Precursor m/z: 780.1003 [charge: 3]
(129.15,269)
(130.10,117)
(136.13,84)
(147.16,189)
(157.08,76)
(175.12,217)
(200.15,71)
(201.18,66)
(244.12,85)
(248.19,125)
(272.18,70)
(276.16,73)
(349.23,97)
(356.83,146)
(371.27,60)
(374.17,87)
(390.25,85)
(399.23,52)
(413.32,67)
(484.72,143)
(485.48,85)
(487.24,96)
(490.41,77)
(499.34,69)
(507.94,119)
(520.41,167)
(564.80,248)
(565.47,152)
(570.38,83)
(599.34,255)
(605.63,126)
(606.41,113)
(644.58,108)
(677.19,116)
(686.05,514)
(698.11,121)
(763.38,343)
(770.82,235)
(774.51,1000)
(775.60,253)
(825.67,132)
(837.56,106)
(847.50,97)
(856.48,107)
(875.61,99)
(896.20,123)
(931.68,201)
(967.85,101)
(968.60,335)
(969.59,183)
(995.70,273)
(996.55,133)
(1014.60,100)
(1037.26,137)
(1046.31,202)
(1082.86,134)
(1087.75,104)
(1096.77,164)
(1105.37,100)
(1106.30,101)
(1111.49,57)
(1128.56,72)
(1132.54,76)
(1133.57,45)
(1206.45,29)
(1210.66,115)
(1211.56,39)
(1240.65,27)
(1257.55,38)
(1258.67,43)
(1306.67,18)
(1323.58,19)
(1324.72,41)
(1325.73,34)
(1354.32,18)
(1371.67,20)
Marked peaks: 147.16 y1, 248.19 y2, 349.23 y3, 175.12 y3^2, 1014.60 y9, 507.94 y9^2, 1128.56 y10, 1257.55 y11, 686.05 y12^2, 856.48 y15^2, 570.38 b5, 968.60 b9, 484.72 b9^2, 1210.66 b11, 1324.72 b12, 896.20 b16^2, 931.68 b17^2, 995.70 b18^2, 1046.31 b19^2, 698.11 b19^3, 1096.77 b20^2, 1111.49 y10-17, 1240.65 y11-17, 847.50 y15-18^2, 1306.67 b12-18, 837.56 b15-18^2, 1037.26 b19-18^2, 1087.75 b20-18^2, 413.32 a4, 599.34 a6, 129.15 a1 or y1-18, 564.80 y10^2 or b15^3, 774.51 prec-18^3, 969.59 b9 iso1, 1211.56 b11 iso1, 1325.73 b12 iso1
Best match: RKGVEGLIDIENPNRVAQTTK, near certain
Chemical formula: C99H172N32O33; Theoretical neutral mass: 2337.2765 Da; Precursor mass error: +1.1 ppm

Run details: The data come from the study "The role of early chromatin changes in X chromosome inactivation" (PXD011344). The sample under study is from Mus musculus. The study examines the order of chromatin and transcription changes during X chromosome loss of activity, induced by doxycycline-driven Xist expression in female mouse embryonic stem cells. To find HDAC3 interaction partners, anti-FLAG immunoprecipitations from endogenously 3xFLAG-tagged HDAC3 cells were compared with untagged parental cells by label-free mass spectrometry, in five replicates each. The sample: strain: TX1072 female embryonic stem cell line or derived clone; material: embryonic stem cell nuclear extract; extract: anti-FLAG immunoprecipitation, on-bead digest. Enzyme used for proteolysis: trypsin. Which instrument and fragmentation? Orbitrap Fusion and HCD. The fragment scans are low resolution (about ±0.5 m/z).